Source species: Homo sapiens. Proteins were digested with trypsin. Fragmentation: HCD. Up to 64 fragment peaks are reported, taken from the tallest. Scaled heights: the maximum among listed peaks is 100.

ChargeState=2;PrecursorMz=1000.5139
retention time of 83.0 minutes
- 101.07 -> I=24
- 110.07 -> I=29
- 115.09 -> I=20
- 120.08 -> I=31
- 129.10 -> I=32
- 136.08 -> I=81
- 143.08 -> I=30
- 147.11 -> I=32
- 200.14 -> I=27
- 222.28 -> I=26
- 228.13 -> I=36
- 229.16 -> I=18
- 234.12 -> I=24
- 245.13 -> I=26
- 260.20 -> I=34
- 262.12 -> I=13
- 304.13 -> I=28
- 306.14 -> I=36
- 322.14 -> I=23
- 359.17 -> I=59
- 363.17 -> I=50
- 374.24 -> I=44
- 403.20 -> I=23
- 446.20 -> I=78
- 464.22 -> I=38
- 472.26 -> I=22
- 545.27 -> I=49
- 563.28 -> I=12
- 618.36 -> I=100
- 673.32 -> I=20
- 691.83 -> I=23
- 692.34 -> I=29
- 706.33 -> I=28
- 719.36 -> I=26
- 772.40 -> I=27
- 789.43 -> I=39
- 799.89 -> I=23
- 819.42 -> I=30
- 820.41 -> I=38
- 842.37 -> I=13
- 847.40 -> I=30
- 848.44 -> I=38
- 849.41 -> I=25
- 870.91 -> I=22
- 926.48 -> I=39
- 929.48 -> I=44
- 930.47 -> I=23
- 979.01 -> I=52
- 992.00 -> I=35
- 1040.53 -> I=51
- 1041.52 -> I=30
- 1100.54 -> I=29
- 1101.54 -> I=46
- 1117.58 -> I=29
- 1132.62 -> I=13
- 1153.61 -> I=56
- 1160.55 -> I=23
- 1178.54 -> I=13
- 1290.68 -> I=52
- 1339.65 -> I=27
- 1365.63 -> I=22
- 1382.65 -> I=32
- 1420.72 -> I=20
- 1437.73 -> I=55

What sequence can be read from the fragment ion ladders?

For precursor m/z 1000.5139 and charge 2+: neutral mass 1999.013 Da.

The y-ion series, read from the C-terminus, with a start of 19.018 (water plus a proton):
y1 147.11: +128.09 = K
y2 260.20: +113.09 = L/I
y3 374.24: +114.04 = N
y5 618.36: +244.12 = possibly F + P, or L/I + M (order not shown)
y7 789.43: +171.07 = possibly G + N (order not shown)
y8 926.48: +137.05 = H
y9 1040.53: +114.05 = N
y10 1153.61: +113.08 = L/I
y11 1290.68: +137.07 = H
y12 1437.73: +147.05 = F
Last y ion to whole peptide (MH+): 562.29 = a stretch of undetermined residues

The b ladder begins at 1.007 (a proton) and is read from the N-terminus:
b? 143.08: +142.07 = a mass that would fit A + A
b? 306.14: +163.06 = Y
b? 363.17: +57.03 = G
b? 464.22: +101.05 = T
b? 563.28: +99.06 = V
b? 847.40: +284.12 = possibly F + H (order not shown)
b? 1382.65: +535.25 = a stretch of undetermined residues

Reading, N- to C-terminus: {142.07}YGTVFHLNH{171.07}{244.12}NLK (unresolved stretches are given as masses). Mass does not tell L from I, so L stands for either.

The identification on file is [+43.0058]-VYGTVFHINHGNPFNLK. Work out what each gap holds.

- [+43.0058]-V: calculated 142.074, observed 142.07
- GN: calculated 171.064, observed 171.07
- PF: calculated 244.121, observed 244.12
The peptide's calculated mass is 1999.006 Da.

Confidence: almost certain, 99%
Fragment annotation: 110.07 imm H, 115.09 a1, 120.08 imm F, 129.10 y1-H2O, 136.08 imm Y, 143.08 b1, 147.11 y1, 200.14 internal IN-CO, 228.13 internal IN, 234.12 internal FN-CO, 245.13 internal PF, 260.20 y2, 262.12 internal FN, 304.13 internal YGT-H2O, 306.14 b2, 322.14 internal YGT, 359.17 internal NPF, 363.17 b3, 374.24 y3, 446.20 b4-H2O, 464.22 b4, 472.26 internal PFNL, 545.27 b5-H2O, 563.28 b5, 618.36 y5, 691.83 b12++, 692.34 b6-H2O, 719.36 y12++, 772.40 y7-NH3, 789.43 y7, 819.42 y14++, 847.40 b7, 870.91 b15++, 926.48 y8, 929.48 y16++, 992.00 parent-NH3++, 1040.53 y9, 1153.61 y10, 1290.68 y11, 1365.63 b12-NH3, 1382.65 b12, 1420.72 y12-NH3, 1437.73 y12